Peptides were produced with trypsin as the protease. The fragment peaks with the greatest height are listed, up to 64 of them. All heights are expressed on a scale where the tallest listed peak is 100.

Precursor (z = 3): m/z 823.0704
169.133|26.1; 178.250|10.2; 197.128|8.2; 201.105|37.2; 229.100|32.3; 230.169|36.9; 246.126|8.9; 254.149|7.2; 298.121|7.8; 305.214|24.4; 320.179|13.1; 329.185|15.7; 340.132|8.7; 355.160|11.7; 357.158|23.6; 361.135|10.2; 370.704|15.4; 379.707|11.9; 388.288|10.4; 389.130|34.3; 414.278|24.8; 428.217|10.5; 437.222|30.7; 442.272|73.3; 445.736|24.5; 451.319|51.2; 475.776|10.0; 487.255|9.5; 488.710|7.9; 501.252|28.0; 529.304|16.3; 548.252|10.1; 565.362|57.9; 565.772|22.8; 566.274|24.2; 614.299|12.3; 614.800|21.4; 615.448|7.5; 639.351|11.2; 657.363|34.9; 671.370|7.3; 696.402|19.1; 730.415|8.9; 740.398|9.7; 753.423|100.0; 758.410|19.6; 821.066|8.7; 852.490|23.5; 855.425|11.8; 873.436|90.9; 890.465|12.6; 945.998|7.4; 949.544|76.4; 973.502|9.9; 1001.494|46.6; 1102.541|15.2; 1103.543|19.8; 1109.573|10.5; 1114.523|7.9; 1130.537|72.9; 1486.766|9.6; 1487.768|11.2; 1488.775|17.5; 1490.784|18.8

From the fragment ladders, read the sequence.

Precursor m/z = 823.0704, charge = 3+, neutral mass = 2466.189 Da.

In the y series, reading runs from the C-terminus and begins at water plus a proton (19.018):
y1 451.319: +432.301 = K(+304.21)
y2 565.362: +114.043 = N
y3 696.402: +131.040 = M
y4 753.423: +57.021 = G
y5 852.490: +99.067 = V
y6 949.544: +97.054 = P
y7 1109.573: +160.029 = C(+57.02)
From the last y ion to the whole peptide (MH+): 1357.62 = a gap, left open

Stepping through the b ions from the N-terminus, beginning from a proton (1.007):
b1 442.272: +441.265 = H with the terminal +304.21
b2 529.304: +87.032 = S
b3 657.363: +128.059 = Q
b4 758.410: +101.047 = T
b5 873.436: +115.026 = D
b6 1001.494: +128.058 = Q
b7 1130.537: +129.043 = E

Between the cleavages of b 1130.537 and y 1109.573, by the precursor mass: 228.09 = tentatively D + L/I, or E + V, or M + P, or N + N, order unknown

Combined: [+304.2071]-HSQTDQE[228.09]C[+57.0215]PVGMNK[+304.2071]. These steps give only the mass of each gap.

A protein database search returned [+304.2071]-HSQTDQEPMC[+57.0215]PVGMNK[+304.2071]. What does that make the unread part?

PM accounts for the 228.09 gap (calc. 228.093).
Whole peptide: calculated 2466.195 Da, measured 2466.189.

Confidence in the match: 0.99
Ion assignments:
753.423 → y4
873.436 → b5
949.544 → y6
442.272 → b1
1130.537 → b7
565.362 → y2
451.319 → y1
1001.494 → b6
201.105 → internal-PM-CO
657.363 → b3
389.130 → internal-PMC[+57.0215]
229.100 → internal-PM
437.222 → b5(2+)
501.252 → b6(2+)
169.133 → internal-PV-CO
414.278 → a1
305.214 → tag ion
566.274 → b7(2+) 13C
357.158 → internal-C[+57.0215]PV
852.490 → y5
565.772 → b7(2+)
1103.543 → a7 13C
758.410 → b4
696.402 → y3
529.304 → b2
329.185 → b3(2+)
370.704 → b4-H2O(2+)
1102.541 → a7
320.179 → b3-H2O(2+)
614.299 → b8(2+)
379.707 → b4(2+)
855.425 → b5-H2O
355.160 → internal-QEP
639.351 → b3-H2O
428.217 → b5-H2O(2+)
1109.573 → y7
973.502 → a6
740.398 → b4-H2O
730.415 → a4
197.128 → internal-PV
254.149 → internal-PVG